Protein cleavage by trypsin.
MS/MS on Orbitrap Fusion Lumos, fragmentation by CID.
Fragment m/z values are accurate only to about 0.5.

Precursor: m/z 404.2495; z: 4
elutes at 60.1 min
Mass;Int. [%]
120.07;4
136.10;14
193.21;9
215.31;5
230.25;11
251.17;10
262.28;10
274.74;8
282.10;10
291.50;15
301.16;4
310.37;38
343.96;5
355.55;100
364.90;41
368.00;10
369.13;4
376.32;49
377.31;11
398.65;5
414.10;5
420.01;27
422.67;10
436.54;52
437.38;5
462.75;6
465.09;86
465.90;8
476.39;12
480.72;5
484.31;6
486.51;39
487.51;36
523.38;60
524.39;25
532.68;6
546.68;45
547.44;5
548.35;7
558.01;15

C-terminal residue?
Lysine (K).

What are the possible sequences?
[TMT6plex]-K[TMT6plex]FHGYFK[TMT6plex]
Confidence: 90%

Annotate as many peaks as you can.
b4²⁺ 465.09; y2 523.38; b3²⁺ 436.54; y1 376.32; b5²⁺ 546.68; b5³⁺ 364.90; b4³⁺ 310.37; y2+i 524.39; imm(Y) 136.10; y1+i 377.31; y2²⁺ 262.28; b2²⁺ 368.00; imm(F) 120.07